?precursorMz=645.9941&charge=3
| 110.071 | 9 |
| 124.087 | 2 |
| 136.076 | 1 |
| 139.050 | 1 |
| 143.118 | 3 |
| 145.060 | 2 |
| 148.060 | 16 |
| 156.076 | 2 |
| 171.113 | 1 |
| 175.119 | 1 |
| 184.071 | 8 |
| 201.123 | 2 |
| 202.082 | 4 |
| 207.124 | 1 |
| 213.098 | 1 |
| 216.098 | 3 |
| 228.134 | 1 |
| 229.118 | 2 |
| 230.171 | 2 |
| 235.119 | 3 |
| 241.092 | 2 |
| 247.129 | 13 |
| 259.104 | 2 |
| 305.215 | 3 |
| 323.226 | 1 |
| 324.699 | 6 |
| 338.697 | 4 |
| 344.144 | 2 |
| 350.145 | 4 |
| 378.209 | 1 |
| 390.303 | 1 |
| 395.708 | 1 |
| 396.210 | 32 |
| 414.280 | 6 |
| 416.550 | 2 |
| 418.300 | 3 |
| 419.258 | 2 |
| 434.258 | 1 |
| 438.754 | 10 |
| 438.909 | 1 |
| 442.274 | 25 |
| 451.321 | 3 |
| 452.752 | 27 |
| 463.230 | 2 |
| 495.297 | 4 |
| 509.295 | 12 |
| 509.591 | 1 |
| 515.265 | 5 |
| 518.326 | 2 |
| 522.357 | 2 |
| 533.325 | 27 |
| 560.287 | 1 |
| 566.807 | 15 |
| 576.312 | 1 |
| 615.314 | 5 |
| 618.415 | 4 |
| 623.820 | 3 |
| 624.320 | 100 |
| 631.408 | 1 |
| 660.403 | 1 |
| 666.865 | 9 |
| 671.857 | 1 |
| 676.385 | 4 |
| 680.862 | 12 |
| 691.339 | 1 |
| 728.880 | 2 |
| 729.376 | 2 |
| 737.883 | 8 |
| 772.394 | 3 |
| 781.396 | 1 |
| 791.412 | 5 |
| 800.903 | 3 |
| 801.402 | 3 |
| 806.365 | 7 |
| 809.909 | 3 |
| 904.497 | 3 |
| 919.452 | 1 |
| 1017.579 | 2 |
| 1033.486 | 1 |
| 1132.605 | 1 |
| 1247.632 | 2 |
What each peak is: 148.060 -> y1, 247.129 -> y2, 442.274 -> b1, 676.385 -> b3, 338.697 -> b3^2+, 791.412 -> b4, 396.210 -> b4^2+, 904.497 -> b5, 452.752 -> b5^2+, 1017.579 -> b6, 509.295 -> b6^2+, 1132.605 -> b7, 566.807 -> b7^2+, 1247.632 -> b8, 624.320 -> b8^2+, 680.862 -> b9^2+, 737.883 -> b10^2+, 781.396 -> b11^2+, 809.909 -> b12^2+, 229.118 -> y2-H2O, 615.314 -> b8-H2O^2+, 671.857 -> b9-H2O^2+, 728.880 -> b10-H2O^2+, 729.376 -> b10-NH3^2+, 772.394 -> b11-H2O^2+, 800.903 -> b12-H2O^2+, 801.402 -> b12-NH3^2+, 414.280 -> a1, 143.118 -> int(AV-CO), 145.060 -> int(SG), 171.113 -> int(AV), 184.071 -> int(NS-H2O), 202.082 -> int(NS), 207.124 -> int(PH-CO), 216.098 -> int(SGA), 228.134 -> int(IN), 235.119 -> int(PH), 241.092 -> int(NSG-H2O), 259.104 -> int(NSG), 344.144 -> int(IDD), 350.145 -> int(PHD), 463.230 -> int(PHDI), 576.312 -> int(PHDII), 691.339 -> int(PHDIID), 110.071 -> Imm-H, 305.215 -> cleaved tag
Plausible peptides:
- (+304.21)-HPHDIIDDINSGAVE, 99%
Formula: C77[13C]7H131N21[15N]2O29
Precursor error: -2.8 ppm
Explained intensity: 76%
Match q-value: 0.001
From protein: Large ribosomal subunit protein uL11 (RPL12, P30050)
Protein positions: 147-161
Organism: Homo sapiens
Neutral mass: 1934.960 Da
Cleavage: one end was not made by the enzyme
Order not fixed by the main ion series: P2-H3

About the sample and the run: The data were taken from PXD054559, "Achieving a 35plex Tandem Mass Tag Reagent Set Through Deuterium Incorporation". Origin (species): Homo sapiens. Sample details: material: cells. Digestion of the proteins employed trypsin. The data were collected using HCD fragmentation.